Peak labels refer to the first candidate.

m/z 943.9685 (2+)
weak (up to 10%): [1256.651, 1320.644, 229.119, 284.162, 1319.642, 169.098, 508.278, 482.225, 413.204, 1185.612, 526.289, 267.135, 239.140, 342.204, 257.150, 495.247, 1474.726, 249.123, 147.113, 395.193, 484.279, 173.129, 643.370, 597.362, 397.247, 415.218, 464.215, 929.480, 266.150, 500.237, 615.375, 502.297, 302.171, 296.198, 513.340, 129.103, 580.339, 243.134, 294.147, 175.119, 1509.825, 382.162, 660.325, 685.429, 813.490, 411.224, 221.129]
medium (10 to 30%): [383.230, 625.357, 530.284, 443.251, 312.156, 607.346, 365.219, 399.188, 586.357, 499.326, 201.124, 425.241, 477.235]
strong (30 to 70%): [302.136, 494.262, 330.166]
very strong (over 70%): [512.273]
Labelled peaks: 129.103 [y1-H2O]; 147.113 [y1]; 257.150 [a2]; 267.135 [b2-H2O]; 395.193 [b3-H2O]; 413.204 [b3]; 482.225 [b4-H2O]; 499.326 [y5]; 500.237 [b4]; 586.357 [y6]; 685.429 [y7]; 813.490 [y8]; 1185.612 [y11]; 1256.651 [y12]; 1474.726 [y14]
Leading candidate: [+42.0106]-ELQSMADQEQVSPAAIK (prob. 35%)
Neutral mass: 1885.922 Da

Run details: The sample was sourced from Homo sapiens. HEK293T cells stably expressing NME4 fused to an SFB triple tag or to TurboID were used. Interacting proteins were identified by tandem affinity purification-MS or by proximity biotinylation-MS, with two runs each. The sample: strain: HEK293T; material: cells; treatment: bait: NME4. The enzyme used for digestion was trypsin. MS/MS on Q Exactive HF, fragmentation by HCD.